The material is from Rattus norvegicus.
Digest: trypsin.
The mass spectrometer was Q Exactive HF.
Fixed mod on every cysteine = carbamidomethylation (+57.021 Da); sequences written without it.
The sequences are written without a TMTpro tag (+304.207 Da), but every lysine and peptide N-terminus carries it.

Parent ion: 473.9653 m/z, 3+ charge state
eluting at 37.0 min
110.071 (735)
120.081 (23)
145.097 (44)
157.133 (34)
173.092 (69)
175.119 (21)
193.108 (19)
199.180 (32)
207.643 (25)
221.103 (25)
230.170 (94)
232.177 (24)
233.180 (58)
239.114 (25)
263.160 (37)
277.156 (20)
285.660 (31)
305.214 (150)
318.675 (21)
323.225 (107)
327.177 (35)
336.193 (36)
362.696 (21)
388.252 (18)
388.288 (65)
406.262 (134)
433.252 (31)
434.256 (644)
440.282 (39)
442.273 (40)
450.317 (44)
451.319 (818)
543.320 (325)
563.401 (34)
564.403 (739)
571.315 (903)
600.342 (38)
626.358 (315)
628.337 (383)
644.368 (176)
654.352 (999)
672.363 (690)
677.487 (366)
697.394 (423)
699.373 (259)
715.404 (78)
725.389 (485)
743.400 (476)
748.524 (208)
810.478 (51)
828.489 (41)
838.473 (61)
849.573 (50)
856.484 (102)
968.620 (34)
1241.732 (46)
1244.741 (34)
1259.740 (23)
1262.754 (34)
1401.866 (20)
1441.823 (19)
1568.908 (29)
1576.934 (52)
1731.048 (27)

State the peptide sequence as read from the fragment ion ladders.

Precursor: m/z 473.9653; charge: 3+; neutral mass: 1418.874 Da.

We read the y series from the C-terminus, starting from water plus a proton (19.018):
y1 451.319: +432.301 = K(+304.21)
y2 564.403: +113.084 = L/I
y3 677.487: +113.084 = L/I
y4 748.524: +71.037 = A
y5 849.573: +101.049 = T
From the last y ion up to MH+: 570.31 = a gap that could be E + H, after taking off the terminal +304.21

Reading the b ions from the N-terminus, with a proton (1.007) as the start:
b1 434.256: +433.249 = E with the terminal +304.21
b2 571.315: +137.059 = H
b3 672.363: +101.048 = T
b4 743.400: +71.037 = A
b5 856.484: +113.084 = L/I
Remaining mass between the last b ion and MH+ - H2O: 545.39 = a gap that could be K(+304.21) + L/I

Sequence matched: EHTALLK (theoretical mass 1418.874 Da). Telling L from I takes more than these masses.

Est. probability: 0.99
Interpreted peaks: 110.071 [immonium H], 145.097 [int TA-CO], 173.092 [int TA], 221.103 [int HT-H2O], 239.114 [int HT], 277.156 [b2-H2O^2], 305.214 [cleaved tag], 406.262 [a1], 434.256 [b1], 451.319 [y1], 543.320 [a2], 564.403 [y2], 571.315 [b2], 644.368 [a3], 654.352 [b3-H2O], 672.363 [b3], 677.487 [y3], 715.404 [a4], 725.389 [b4-H2O], 743.400 [b4], 748.524 [y4], 828.489 [a5], 838.473 [b5-H2O], 849.573 [y5], 856.484 [b5], 968.620 [y6-H2O]